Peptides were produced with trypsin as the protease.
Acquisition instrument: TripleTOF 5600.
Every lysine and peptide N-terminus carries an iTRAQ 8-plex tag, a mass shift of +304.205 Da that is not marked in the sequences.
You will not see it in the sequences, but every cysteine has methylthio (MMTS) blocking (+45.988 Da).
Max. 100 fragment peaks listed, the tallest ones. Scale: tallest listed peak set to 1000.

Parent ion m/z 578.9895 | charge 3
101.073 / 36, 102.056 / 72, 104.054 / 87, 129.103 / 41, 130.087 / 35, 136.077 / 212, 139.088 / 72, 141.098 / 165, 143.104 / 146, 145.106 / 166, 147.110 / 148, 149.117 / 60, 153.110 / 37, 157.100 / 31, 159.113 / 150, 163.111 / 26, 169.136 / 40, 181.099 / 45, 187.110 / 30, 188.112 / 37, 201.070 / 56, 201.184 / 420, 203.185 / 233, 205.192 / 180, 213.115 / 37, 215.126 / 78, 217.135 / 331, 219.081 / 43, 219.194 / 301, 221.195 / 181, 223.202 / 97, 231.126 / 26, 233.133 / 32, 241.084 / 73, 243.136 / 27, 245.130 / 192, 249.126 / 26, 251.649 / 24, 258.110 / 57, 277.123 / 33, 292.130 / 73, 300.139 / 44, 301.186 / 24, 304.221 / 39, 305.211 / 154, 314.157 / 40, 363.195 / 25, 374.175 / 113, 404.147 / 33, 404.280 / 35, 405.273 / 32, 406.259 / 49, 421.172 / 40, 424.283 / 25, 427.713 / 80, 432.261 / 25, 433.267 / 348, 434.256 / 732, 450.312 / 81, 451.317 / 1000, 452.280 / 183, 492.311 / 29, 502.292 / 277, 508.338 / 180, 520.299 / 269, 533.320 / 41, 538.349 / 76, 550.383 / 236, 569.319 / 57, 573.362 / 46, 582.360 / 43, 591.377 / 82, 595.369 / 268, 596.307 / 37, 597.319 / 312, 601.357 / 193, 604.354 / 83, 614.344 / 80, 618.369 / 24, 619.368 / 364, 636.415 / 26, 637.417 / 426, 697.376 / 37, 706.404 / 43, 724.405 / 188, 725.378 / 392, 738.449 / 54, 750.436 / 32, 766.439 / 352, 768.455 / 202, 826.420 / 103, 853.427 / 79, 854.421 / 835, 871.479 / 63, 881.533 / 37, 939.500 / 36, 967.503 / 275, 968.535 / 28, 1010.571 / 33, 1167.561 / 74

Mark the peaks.
y1+ +K (451.317); y2+ +V (550.383); y3+ +S (637.417); y4+ +M (768.455); y5+ +L (881.533); y6+ +E (1010.571); b1+ +E (434.256); b2+ +Y (597.319); b3+ +Q (725.378); b4+ +E (854.421); b5+ +L (967.503); y4-H2O+ (750.436); b7-H2O+ (1167.561); a1+ (406.259); a2+ (569.319); a3+ (697.376); a4+ (826.420); int. ELM (374.175); int. YQE (421.172); imm(M) (104.054); imm(Y) (136.077); cleaved tag (305.211)

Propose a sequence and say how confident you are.
EYQELMSVK 99%

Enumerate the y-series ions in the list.
y1, y2, y3, y4, y5 and y6.

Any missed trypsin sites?
No, none.